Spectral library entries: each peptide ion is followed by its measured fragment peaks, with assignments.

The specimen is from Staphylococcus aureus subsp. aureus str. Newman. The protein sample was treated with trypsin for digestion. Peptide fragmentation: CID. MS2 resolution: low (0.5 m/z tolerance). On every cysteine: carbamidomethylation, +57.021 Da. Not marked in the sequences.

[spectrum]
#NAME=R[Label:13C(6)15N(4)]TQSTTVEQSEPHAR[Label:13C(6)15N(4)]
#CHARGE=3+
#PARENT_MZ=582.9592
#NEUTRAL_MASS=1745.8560
185.1  5 "y1"
240.0  5
242.1  5
245.5  11
266.3  9
267.0  6
313.3  6
314.9  7
324.3  11
325.3  11
334.2  12
351.2  6
365.1  7
373.4  5
383.0  8
383.8  12 "b7-18^2"
393.3  7 "y3"
396.2  7 "b3"
397.2  8
399.3  6
409.0  25 "y7-18^2"
410.0  5
417.7  6 "y7^2"
425.2  5
429.2  11
436.4  6
437.4  7
438.1  5
439.5  5
448.4  11 "b8-18^2"
454.3  6
455.3  5
456.2  5
457.3  14 "b8^2"
464.4  16
465.3  10
473.4  19 "y8-18^2 or y4-17"
482.3  13 "y8^2"
483.3  7
484.4  5
489.3  8
490.3  100 "y4"
491.4  10 "y4+i"
494.3  5
496.6  5
511.3  6
512.4  9 "b9-18^2"
521.2  6
522.2  5
523.7  9
531.6  10
535.4  6
536.4  8
537.5  7
538.4  8
539.4  6
540.3  6
542.1  9
546.6  10
547.4  21
548.3  8
552.4  8
553.4  5
554.4  5
555.6  14
556.3  8
562.5  6
563.7  8
564.5  64 "b10^2"
565.4  100
566.3  84
571.3  14
573.6  38
574.4  11
611.4  6
619.3  26 "y5"
620.6  12
641.5  6
667.4  18 "b6-18 or y12-18^2"
668.3  5
684.4  5
685.4  27 "b6"
706.4  60 "y6"
707.4  11 "y6+i"
746.3  7
747.0  6
781.8  14 "b14^2 or y14-18^2"
782.5  7
783.4  5
784.5  54 "b7"
785.3  11 "b7+i"
816.5  7
817.5  6
834.6  19 "y7"
835.6  7 "y7+i"
913.5  24 "b8"
914.6  7 "b8+i"
963.5  16 "y8"
1041.5  7 "b9"
1257.7  10 "b11"
Confidence: confident